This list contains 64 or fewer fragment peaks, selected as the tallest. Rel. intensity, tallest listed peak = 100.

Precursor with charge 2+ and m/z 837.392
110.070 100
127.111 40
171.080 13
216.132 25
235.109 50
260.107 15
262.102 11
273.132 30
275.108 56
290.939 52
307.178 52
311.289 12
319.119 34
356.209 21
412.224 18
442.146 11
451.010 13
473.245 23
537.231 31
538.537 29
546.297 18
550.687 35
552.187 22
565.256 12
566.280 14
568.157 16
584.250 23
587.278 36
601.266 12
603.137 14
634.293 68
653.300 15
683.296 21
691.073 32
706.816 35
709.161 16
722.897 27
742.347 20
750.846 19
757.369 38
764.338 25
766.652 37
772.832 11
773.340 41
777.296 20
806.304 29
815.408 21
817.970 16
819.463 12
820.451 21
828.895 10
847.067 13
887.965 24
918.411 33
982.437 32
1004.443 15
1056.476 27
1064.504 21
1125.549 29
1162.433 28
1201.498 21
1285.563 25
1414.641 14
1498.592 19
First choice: ITSC(cam)RPSDFHYYK (90%)
Mods: carbamidomethylation on C4
Chemical formula: C75H108N20O22S
Calculated mass: 1672.7668 Da
Ion assignments: imm H at 110.07 | y3 at 473.25 | b10^2 at 601.27 | y5 at 757.37 | b12^2 at 764.34 | y8 at 1056.48 | b9 at 1064.50

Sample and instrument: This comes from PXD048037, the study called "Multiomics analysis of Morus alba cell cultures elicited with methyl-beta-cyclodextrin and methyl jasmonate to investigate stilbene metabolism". Organism(s): Morus alba. Sample conditions: material: suspension culture cells; extract: total protein, phenol extraction, tryptic digest. The peptides result from digestion with trypsin. The fragmentation method was CID, and the measurements were made on 6550 iFunnel Q-TOF LC/MS.